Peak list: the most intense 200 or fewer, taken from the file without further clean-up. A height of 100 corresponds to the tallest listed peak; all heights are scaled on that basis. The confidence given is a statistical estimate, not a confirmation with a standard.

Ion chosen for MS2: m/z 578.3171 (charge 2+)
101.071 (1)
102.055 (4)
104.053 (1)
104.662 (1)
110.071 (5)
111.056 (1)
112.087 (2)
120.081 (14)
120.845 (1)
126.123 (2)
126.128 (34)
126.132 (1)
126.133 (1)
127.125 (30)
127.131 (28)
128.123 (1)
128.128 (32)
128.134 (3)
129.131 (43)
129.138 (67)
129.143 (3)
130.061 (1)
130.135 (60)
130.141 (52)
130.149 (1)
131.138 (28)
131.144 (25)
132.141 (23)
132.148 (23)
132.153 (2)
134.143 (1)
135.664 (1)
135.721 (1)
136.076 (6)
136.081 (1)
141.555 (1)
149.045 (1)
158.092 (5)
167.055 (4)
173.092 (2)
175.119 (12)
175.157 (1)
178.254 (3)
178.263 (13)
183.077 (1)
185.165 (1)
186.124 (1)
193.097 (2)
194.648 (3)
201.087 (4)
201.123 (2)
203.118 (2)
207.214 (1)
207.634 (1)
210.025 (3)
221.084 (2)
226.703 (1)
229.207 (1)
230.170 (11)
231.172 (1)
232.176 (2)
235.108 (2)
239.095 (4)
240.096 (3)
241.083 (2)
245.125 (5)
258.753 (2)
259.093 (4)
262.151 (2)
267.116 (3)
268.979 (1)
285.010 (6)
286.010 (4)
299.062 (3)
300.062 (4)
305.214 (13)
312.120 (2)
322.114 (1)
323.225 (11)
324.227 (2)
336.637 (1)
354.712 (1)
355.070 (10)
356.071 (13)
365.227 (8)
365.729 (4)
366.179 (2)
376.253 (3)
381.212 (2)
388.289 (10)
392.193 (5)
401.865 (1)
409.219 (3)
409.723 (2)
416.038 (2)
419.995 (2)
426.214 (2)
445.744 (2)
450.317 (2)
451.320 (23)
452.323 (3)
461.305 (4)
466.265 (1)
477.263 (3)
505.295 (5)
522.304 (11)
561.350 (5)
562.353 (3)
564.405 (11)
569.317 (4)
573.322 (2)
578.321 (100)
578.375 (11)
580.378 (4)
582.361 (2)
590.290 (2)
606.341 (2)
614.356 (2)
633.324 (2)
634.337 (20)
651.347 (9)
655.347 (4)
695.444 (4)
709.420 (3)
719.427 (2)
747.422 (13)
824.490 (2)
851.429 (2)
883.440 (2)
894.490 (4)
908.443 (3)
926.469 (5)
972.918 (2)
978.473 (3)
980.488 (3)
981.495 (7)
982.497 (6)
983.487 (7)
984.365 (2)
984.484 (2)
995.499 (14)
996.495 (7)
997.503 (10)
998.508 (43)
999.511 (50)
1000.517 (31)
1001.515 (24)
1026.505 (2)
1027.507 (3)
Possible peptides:
1) [+304.2071]-AEEIFSR (favoured, 80%)
2) [+304.2071]-AEELFSR (outside chance, 10%)
Mass alone cannot separate the I and L versions.
Measured neutral mass: 1154.620 Da
Assigned peaks for the first candidate:
| m/z | ion |
|---|---|
| 175.119 | y1 +R |
| 262.151 | y2 +S |
| 409.219 | y3 +F |
| 522.304 | y4 +I |
| 651.347 | y5 +E |
| 376.253 | b1 +[+304.2071]-A |
| 505.295 | b2 +E |
| 634.337 | b3 +E |
| 747.422 | b4 +I |
| 894.490 | b5 +F |
| 158.092 | y1-NH3 |
| 245.125 | y2-NH3 |
| 392.193 | y3-NH3 |
| 606.341 | a3 |
| 719.427 | a4 |
| 569.317 | precursor-H2O^2 |
| 578.321 | precursor^2 |
| 102.055 | immonium E |
| 112.087 | immonium R-NH3 |
| 120.081 | immonium F |
| 305.214 | cleaved tag |
| 126.123 | tag reporter |
| 126.128 | tag reporter |
| 126.132 | tag reporter |
| 126.133 | tag reporter |
| 127.125 | tag reporter |
| 127.131 | tag reporter |
| 128.123 | tag reporter |
| 128.128 | tag reporter |
| 128.134 | tag reporter |
| 129.131 | tag reporter |
| 129.138 | tag reporter |
| 129.143 | tag reporter |
| 130.135 | tag reporter |
| 130.141 | tag reporter |
| 131.138 | tag reporter |
| 131.144 | tag reporter |
| 132.141 | tag reporter |
| 132.148 | tag reporter |
| 132.153 | tag reporter |
| 134.143 | tag reporter |

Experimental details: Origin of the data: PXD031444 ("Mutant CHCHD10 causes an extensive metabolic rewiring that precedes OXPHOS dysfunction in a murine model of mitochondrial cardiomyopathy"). The sample was taken from Mus musculus. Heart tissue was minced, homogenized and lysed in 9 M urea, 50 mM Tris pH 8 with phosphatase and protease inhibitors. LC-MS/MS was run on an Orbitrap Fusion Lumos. Recorded for this sample: material: heart. The protease here was trypsin. MS/MS on Orbitrap Fusion Lumos, fragmentation by HCD.